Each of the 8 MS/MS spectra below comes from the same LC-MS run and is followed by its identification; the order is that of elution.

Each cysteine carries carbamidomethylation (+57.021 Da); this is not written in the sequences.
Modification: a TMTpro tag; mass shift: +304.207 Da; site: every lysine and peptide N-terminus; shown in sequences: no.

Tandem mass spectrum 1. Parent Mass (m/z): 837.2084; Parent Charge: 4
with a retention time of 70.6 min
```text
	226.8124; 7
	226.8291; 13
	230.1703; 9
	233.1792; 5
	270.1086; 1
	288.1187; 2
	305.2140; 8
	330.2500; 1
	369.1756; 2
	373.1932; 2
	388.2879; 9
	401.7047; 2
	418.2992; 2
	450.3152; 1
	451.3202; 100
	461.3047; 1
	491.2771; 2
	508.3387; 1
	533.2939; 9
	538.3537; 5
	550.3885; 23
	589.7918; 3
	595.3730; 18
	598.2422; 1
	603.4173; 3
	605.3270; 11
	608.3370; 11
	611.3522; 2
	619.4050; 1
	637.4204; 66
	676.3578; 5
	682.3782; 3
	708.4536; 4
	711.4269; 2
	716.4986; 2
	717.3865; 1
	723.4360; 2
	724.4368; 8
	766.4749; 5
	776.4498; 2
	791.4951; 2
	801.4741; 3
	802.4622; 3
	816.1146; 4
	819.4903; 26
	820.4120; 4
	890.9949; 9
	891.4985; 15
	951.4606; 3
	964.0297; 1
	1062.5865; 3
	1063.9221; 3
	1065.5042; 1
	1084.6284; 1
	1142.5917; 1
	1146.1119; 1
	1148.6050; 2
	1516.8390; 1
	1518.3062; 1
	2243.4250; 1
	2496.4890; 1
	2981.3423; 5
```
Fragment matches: y1 at 451.3202, y2 at 538.3537, y3 at 595.3730, y4 at 708.4536, y15^2+ at 1084.6284, b2 at 491.2771, b4 at 676.3578, b6 at 820.4120, b7 at 951.4606, b8 at 1065.5042, b12^2+ at 890.9949, y5-H2O at 819.4903, y10-H2O^2+ at 682.3782, int. GLK at 603.4173, int. LGLK at 716.4986, cleaved tag at 305.2140, b12^2+ isotope at 891.4985
Assignment: ADGQSGMNLGLKPSTNDTIEIGSK
Chance of being right: 90%
Precursor mass error: -0.7 ppm; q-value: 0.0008; Measured neutral mass: 3344.804 Da; Residues whose order the peaks leave open: A1-D2, G3-Q4, S5-G6, G10-K12, P13-E20

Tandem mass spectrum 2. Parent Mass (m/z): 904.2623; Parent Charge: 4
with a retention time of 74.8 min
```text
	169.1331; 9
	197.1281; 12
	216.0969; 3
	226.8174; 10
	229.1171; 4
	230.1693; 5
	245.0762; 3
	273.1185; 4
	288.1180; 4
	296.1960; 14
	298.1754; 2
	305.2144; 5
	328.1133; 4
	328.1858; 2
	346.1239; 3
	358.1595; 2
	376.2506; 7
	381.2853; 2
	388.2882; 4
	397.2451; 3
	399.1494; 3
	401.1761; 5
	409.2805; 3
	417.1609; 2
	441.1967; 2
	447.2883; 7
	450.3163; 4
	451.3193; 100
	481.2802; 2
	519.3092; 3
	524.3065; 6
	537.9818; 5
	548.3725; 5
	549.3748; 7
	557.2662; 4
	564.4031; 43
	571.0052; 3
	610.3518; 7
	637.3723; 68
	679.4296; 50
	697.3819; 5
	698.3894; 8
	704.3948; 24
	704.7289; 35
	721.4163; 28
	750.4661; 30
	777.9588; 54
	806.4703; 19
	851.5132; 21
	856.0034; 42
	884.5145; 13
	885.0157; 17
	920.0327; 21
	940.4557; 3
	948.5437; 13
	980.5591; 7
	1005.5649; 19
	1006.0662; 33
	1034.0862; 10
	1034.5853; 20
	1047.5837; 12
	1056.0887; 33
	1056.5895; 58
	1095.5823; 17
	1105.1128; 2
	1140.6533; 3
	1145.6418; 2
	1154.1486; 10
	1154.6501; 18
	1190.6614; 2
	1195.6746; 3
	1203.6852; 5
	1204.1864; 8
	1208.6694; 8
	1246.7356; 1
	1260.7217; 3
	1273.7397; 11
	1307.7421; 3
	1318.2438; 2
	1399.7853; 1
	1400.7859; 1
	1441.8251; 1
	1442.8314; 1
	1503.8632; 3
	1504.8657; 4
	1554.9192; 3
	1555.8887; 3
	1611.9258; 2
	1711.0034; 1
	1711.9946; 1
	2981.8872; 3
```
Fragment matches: y1 at 451.3193, y2 at 564.4031, y3 at 679.4296, y4 at 750.4661, y5 at 851.5132, y6 at 980.5591, y7 at 1095.5823, y8 at 1208.6694, y9 at 1307.7421, y11 at 1503.8632, y26^3+ at 1056.5895, b1 at 376.2506, b2 at 447.2883, b3 at 610.3518, b4 at 697.3819, b7 at 1273.7397, b7^2+ at 637.3723, b9 at 1441.8251, b9^2+ at 721.4163, b10 at 1554.9192, b10^2+ at 777.9588, b11 at 1611.9258, b11^2+ at 806.4703, b12 at 1711.0034, b12^2+ at 856.0034, b13^2+ at 884.5145, b14^2+ at 920.0327, b15^2+ at 948.5437, b16^2+ at 1005.5649, b17^2+ at 1056.0887, b19^2+ at 1154.1486, b20^2+ at 1203.6852, y8-H2O at 1190.6614, b17-NH3^2+ at 1047.5837, b19-NH3^2+ at 1145.6418, int. PV-CO at 169.1331, int. PV at 197.1281, int. NT at 216.0969, int. ID at 229.1171, int. DE at 245.0762, int. GNT at 273.1185, int. TAD at 288.1180, int. PVV at 296.1960, int. TPV at 298.1754, int. DET-H2O at 328.1133, int. VID at 328.1858, int. DET at 346.1239, int. IDE at 358.1595, int. TPVV at 397.2451, int. PVVI at 409.2805, int. DETA at 417.1609, int. PVVID at 524.3065, cleaved tag at 305.2144, b13^2+ isotope at 885.0157, b16^2+ isotope at 1006.0662, b19^2+ isotope at 1154.6501, b20^2+ isotope at 1204.1864, b9 isotope at 1442.8314, y11 isotope at 1504.8657, b12 isotope at 1711.9946
Assignment: AAYSSGKPAIGVGAGNTPVVIDETADIK
Chance of being right: 99%
Precursor mass error: +0.5 ppm; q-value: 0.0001; Measured neutral mass: 3613.020 Da; Residues whose order the peaks leave open: S5-K7, P8-A9, P18-V19

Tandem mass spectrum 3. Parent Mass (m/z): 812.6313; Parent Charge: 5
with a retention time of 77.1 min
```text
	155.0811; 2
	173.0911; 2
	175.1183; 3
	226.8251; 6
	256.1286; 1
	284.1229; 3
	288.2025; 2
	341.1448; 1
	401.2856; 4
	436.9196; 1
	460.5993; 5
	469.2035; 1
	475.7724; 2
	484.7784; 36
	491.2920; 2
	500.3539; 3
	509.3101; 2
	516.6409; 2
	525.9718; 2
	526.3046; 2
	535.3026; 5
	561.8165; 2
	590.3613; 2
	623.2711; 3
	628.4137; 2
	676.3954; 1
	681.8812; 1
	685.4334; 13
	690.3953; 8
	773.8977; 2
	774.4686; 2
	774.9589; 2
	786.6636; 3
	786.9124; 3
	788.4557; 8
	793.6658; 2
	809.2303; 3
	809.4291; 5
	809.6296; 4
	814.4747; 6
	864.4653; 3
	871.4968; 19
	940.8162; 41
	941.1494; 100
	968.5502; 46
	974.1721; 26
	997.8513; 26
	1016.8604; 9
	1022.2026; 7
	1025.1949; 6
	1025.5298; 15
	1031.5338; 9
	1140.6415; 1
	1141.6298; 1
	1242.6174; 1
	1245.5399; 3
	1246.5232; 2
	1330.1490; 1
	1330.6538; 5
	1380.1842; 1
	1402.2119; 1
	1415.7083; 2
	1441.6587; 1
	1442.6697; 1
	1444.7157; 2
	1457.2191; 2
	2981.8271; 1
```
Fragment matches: y1 at 175.1183, y2 at 288.2025, y3 at 401.2856, y4 at 500.3539, y5 at 628.4137, y6 at 685.4334, y7 at 814.4747, y8 at 871.4968, y9 at 968.5502, y9^2+ at 484.7784, y10^2+ at 535.3026, y11 at 1140.6415, y22^2+ at 1242.6174, b1 at 491.2920, b2 at 590.3613, b6^2+ at 509.3101, b9^3+ at 436.9196, b10^2+ at 690.3953, b10^3+ at 460.5993, b12^2+ at 788.4557, b12^3+ at 525.9718, b22^3+ at 940.8162, y9-H2O^2+ at 475.7724, y11-H2O^2+ at 561.8165, b10-NH3^2+ at 681.8812, b22-NH3^2+ at 1402.2119, precursor-NH3^5+ at 809.2303, int. PG at 155.0811, int. AT at 173.0911, int. TPG at 256.1286, int. PGE at 284.1229, int. PEN at 341.1448, int. PGEGQ at 469.2035, b12^3+ isotope at 526.3046, precursor-NH3^5+ isotope at 809.4291, precursor-NH3^5+ 2nd isotope at 809.6296, b22^3+ isotope at 941.1494
Assignment: WVLASRPHGAPVPENFRLEEDDVATPGEGQVLLR
Chance of being right: 99%
Precursor mass error: -2.4 ppm; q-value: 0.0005; Measured neutral mass: 4058.120 Da; Residues whose order the peaks leave open: L3-R6, P7-G9, P11-V12, P13-D22

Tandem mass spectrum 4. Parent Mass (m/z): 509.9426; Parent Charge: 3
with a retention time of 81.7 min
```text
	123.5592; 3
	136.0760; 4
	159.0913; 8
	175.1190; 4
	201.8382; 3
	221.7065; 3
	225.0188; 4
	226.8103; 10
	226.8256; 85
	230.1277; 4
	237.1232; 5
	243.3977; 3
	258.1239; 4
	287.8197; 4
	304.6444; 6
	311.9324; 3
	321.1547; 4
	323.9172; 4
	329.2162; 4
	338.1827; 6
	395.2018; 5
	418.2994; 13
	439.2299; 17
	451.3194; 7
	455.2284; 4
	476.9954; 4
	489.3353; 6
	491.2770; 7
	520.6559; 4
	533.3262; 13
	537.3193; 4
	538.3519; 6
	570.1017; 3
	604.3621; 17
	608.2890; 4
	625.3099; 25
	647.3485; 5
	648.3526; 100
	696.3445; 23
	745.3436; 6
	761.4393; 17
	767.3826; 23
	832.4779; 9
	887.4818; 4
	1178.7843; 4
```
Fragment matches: y1 at 175.1190, y2 at 338.1827, y3 at 439.2299, y4 at 625.3099, y5 at 696.3445, y6 at 767.3826, b1 at 418.2994, b2 at 533.3262, b3 at 648.3526, b4 at 761.4393, b5 at 832.4779, y2-NH3 at 321.1547, y4-NH3 at 608.2890, y4-NH3^2+ at 304.6444, int. AW-CO at 230.1277, int. AW at 258.1239, Imm-Y at 136.0760, Imm-W at 159.0913
Assignment: LDDIAAWTYR
Chance of being right: 99%
Precursor mass error: +0.4 ppm; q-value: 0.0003; Measured neutral mass: 1526.806 Da; Residues whose order the peaks leave open: none

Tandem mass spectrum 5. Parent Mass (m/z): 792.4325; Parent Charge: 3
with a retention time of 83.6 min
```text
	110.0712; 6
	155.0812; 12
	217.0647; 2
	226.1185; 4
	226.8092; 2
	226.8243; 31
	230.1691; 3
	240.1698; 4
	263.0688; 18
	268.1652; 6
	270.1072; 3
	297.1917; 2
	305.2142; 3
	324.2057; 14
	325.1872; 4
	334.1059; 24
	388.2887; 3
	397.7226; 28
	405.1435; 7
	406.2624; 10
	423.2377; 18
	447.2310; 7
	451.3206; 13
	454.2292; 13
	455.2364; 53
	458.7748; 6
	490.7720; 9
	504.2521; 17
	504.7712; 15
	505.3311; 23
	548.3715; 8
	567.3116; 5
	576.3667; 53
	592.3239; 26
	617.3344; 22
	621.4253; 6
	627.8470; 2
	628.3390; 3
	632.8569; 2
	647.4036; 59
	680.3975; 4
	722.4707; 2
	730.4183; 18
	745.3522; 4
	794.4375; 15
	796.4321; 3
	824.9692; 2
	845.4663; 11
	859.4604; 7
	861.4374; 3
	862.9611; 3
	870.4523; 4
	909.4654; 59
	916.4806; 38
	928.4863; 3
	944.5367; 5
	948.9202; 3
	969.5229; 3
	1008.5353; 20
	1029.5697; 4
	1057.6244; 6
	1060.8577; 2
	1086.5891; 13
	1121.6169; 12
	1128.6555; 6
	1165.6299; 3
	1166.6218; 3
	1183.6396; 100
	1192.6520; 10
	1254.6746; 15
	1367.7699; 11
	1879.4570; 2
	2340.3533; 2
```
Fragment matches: y4 at 447.2310, y5 at 504.2521, y6 at 617.3344, y7 at 730.4183, y8 at 859.4604, y9 at 916.4806, y10 at 1029.5697, y11 at 1086.5891, y12 at 1183.6396, y12^2+ at 592.3239, y13 at 1254.6746, y13^2+ at 627.8470, y14 at 1367.7699, b1 at 406.2624, b2 at 505.3311, b3 at 576.3667, b4 at 647.4036, b5 at 794.4375, b6 at 909.4654, b7 at 1008.5353, b8 at 1121.6169, b9 at 1192.6520, y12-H2O at 1165.6299, y12-NH3 at 1166.6218, b6-CH4SO at 845.4663, b7-CH4SO at 944.5367, b8-CH4SO at 1057.6244, b9-CH4SO at 1128.6555, a3 at 548.3715, int. PG at 155.0812, int. APG at 226.1185, int. M(+15.99)D at 263.0688, int. PGI at 268.1652, int. PGIG at 325.1872, int. AM(+15.99)D at 334.1059, int. AAM(+15.99)D at 405.1435, int. PGIGE at 454.2292, int. PGIGEI at 567.3116, cleaved tag at 305.2142
Assignment: TVAAM(+15.99)DVLAPGIGEIIGGSQR
Chance of being right: 99%
Precursor mass error: -4.0 ppm; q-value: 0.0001; Measured neutral mass: 2374.276 Da; Residues whose order the peaks leave open: G18-R21

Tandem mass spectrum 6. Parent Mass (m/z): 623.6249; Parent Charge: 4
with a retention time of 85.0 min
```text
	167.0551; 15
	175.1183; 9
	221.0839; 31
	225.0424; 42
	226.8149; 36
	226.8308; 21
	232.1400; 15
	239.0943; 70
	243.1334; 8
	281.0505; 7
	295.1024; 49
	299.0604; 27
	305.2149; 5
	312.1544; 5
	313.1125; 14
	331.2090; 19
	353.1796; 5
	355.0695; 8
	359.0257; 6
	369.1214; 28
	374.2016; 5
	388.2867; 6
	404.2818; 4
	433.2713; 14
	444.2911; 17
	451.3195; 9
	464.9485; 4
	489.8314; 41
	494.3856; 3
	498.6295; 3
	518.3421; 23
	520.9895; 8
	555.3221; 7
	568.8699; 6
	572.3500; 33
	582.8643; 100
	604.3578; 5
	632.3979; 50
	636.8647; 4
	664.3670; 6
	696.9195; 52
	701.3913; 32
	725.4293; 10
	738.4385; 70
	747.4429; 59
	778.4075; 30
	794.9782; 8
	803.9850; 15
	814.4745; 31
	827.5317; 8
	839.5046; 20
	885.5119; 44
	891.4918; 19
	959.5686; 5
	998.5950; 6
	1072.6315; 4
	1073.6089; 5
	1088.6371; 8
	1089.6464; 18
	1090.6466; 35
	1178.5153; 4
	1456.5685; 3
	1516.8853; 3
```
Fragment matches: y1 at 175.1183, y2 at 232.1400, y3 at 331.2090, y4 at 444.2911, y5 at 572.3500, y6 at 701.3913, y7 at 814.4745, y8 at 885.5119, y9 at 998.5950, b1 at 433.2713, b3^2+ at 489.8314, b4^2+ at 518.3421, b5^2+ at 582.8643, b6^2+ at 632.3979, b7^2+ at 696.9195, b8^2+ at 747.4429, b9^2+ at 803.9850, b10^2+ at 839.5046, y5-NH3 at 555.3221, b8-H2O^2+ at 738.4385, b9-H2O^2+ at 794.9782, b14-NH3^2+ at 1072.6315, int. LE at 243.1334, cleaved tag at 305.2149
Assignment: QIKGEVETIALEQLVGR
Chance of being right: 99%
Precursor mass error: +1.5 ppm; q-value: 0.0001; Measured neutral mass: 2490.470 Da; Residues whose order the peaks leave open: I2-K3

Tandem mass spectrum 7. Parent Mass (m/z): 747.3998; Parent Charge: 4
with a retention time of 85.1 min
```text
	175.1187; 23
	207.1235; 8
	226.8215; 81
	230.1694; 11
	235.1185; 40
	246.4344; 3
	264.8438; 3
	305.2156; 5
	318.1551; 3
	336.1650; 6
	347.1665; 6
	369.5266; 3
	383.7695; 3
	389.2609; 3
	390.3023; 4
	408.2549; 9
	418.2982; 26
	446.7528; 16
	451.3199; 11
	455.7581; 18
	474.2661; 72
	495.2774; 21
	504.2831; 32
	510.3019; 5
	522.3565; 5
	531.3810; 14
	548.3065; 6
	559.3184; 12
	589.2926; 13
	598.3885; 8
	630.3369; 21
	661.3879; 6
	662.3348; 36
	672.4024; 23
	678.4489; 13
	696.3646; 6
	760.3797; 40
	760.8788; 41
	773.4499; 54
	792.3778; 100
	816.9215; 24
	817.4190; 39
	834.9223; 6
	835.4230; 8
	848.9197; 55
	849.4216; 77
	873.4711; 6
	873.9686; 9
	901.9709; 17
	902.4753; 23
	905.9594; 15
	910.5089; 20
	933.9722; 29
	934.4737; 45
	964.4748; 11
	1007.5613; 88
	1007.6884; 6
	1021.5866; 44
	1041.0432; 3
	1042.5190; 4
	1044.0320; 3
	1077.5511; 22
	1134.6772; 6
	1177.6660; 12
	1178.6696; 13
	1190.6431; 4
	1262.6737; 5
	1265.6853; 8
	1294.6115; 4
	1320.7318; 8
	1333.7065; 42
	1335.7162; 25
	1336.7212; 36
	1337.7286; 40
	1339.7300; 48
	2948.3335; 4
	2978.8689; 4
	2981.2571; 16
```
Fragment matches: y1 at 175.1187, y3 at 347.1665, y5 at 559.3184, y6 at 672.4024, y7 at 773.4499, y8 at 910.5089, y8^2+ at 455.7581, y9 at 1007.5613, y9^2+ at 504.2831, y11 at 1177.6660, b9^2+ at 662.3348, b11^2+ at 792.3778, b12^2+ at 848.9197, b14^2+ at 933.9722, y8-H2O^2+ at 446.7528, y9-H2O^2+ at 495.2774, int. PHT-H2O at 318.1551, int. PHT at 336.1650, cleaved tag at 305.2156, b12^2+ isotope at 849.4216, b14^2+ isotope at 934.4737, y11 isotope at 1178.6696
Assignment: ERPGVM(+15.99)FADMELIGIPHTIVLGDR
Chance of being right: 98%
Precursor mass error: -1.3 ppm; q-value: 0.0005; Measured neutral mass: 2985.570 Da; Residues whose order the peaks leave open: E1-D9, M10-E11, V20-L21, G22-D23
Probable second peptide in the scan: LLFVEDIGER, charge 2, m/z 747.93; its peaks: y4 at 474.2661, b2 at 531.3810, y5 at 589.2926, b3 at 678.4489, y8 at 964.4748, b6 at 1021.5866, y9 at 1077.5511, b7 at 1134.6772, b9 at 1320.7318

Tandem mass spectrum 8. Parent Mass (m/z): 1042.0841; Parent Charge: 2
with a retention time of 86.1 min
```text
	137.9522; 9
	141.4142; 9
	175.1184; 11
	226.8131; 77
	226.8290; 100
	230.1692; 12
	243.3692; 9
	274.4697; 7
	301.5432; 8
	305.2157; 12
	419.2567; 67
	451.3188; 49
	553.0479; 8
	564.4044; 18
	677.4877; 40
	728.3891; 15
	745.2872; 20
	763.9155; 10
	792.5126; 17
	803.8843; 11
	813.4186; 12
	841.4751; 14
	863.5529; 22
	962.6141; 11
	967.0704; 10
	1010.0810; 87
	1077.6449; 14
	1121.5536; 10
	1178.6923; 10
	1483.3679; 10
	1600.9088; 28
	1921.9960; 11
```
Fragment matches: y1 at 451.3188, y2 at 564.4044, y3 at 677.4877, y4 at 792.5126, y5 at 863.5529, y6 at 962.6141, y7 at 1077.6449, y8 at 1178.6923, b1 at 419.2567, b7 at 1121.5536, y12-CH4SO at 1600.9088, b4-CH4SO at 728.3891, b5-CH4SO at 841.4751, precursor-CH4SO^2+ at 1010.0810, cleaved tag at 305.2157
Assignment: NPM(+15.99)ELTDVADLLK
Chance of being right: 99%
Precursor mass error: +0.4 ppm; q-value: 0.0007; Measured neutral mass: 2082.154 Da; Residues whose order the peaks leave open: P2-L5

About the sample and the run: Cleavage enzyme: trypsin. Instrument | Orbitrap Fusion Lumos.